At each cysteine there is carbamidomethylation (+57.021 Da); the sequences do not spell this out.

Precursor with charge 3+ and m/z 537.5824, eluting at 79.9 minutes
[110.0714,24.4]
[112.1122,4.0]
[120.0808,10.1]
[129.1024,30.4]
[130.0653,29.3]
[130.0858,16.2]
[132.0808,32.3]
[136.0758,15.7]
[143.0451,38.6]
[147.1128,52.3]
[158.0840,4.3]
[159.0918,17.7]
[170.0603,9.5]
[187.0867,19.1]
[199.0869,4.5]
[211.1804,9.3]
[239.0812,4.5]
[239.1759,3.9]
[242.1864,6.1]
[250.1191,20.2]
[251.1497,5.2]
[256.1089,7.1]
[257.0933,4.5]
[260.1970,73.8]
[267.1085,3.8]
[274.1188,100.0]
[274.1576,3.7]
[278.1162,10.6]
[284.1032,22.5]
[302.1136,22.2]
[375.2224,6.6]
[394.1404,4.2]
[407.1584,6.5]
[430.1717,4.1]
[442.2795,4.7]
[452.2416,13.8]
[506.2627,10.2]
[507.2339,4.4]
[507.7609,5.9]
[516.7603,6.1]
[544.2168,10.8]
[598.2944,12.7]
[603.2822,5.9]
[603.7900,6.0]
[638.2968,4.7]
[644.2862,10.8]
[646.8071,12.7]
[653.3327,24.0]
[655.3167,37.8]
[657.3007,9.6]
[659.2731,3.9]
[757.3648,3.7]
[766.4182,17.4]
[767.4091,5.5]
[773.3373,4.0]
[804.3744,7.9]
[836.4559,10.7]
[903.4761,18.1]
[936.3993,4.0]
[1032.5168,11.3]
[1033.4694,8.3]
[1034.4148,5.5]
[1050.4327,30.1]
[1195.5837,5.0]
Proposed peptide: DWNYEHLFMDIK
Assignment confidence: secure
Modified residues: none; Chemical formula: C75H103N17O21S; Precursor error: +1.2 ppm; Bonds covered: 10 of 11; Neutral mass: 1609.725 Da; Residues whose order the peaks leave open: D1-W2
Annotated peaks: {"Imm-H": 110.0714, "Imm-F": 120.0808, "y1-H2O": 129.1024, "y1-NH3": 130.0858, "Imm-Y": 136.0758, "y1": 147.1128, "Imm-W": 159.0918, "y2-H2O": 242.1864, "internal NY-CO": 250.1191, "internal HL": 251.1497, "y2": 260.1970, "internal EH": 267.1085, "a2": 274.1188, "internal NY": 278.1162, "b2-H2O": 284.1032, "b2": 302.1136, "y3": 375.2224, "internal FMD": 394.1404, "internal NYE": 407.1584, "internal YEH": 430.1717, "y7++": 452.2416, "y4": 506.2627, "y8-H2O++": 507.7609, "y8++": 516.7603, "internal NYEH": 544.2168, "y9++": 598.2944, "y10-NH3++": 646.8071, "y5": 653.3327, "y10++": 655.3167, "y6": 766.4182, "y7": 903.4761, "y8": 1032.5168, "y9": 1195.5837}

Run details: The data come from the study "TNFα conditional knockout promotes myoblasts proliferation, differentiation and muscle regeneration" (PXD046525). The sample originates from Mus musculus. Sample conditions: material: primary myoblasts; genotype: floxed control (Tnf flox); time: 2 days differentiation; extract: nuclear protein fraction. Digestion enzyme: trypsin. Measured on Orbitrap Exploris 480 (HCD).